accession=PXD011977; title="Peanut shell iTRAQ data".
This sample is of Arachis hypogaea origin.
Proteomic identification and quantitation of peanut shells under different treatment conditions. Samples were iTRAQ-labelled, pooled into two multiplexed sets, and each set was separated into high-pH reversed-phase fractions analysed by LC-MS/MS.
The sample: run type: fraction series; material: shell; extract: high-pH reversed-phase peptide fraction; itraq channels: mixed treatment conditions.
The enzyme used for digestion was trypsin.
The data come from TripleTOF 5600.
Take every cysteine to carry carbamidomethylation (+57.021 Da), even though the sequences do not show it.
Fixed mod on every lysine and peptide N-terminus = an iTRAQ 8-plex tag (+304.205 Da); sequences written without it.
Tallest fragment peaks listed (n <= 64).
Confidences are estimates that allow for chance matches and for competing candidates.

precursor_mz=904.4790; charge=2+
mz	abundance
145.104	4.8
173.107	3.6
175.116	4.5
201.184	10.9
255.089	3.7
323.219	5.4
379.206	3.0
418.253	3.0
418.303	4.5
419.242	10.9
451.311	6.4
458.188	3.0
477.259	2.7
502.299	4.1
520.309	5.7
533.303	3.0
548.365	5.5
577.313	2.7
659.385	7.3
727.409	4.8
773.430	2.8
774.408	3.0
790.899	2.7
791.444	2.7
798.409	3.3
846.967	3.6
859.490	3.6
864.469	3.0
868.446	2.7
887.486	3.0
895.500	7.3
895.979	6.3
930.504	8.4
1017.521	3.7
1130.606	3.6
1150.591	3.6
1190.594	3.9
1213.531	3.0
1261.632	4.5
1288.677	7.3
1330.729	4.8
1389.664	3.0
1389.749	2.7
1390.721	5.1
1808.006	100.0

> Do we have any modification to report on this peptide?
Negative.

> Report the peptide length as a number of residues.
16 residues.

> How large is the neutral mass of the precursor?
Mass (neutral) 1806.943 Da, computed as (m/z − 1.00728) × 2.

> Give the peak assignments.
y1 +R 175.116 | y7 659.385 | y9 +AE 859.490 | y10 +A 930.504 | y11 +S 1017.521 | y12 +L 1130.606 | y14 +GT 1288.677 | y15 +T 1389.749 | b1 +N 419.242 | b2 +T 520.309 | b3 +G 577.313 | b5 +TL 791.444 | b2-H2O 502.299 | b5-H2O 773.430 | b5-NH3 774.408 | b12-H2O 1330.729 | parent-H2O++ 895.500 | parent-NH3++ 895.979

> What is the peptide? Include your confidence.
- NTGTLSAAEGAASVVR (0.99)

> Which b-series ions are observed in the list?
b1, b2, b3 and b5.

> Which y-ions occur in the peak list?
y1, y7, y9, y10, y11, y12, y14 and y15.

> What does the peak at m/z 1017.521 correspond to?
For m/z 1017.521, the assignment is y11: the last 11 residues (SAAEGAASVVR), charge 1+.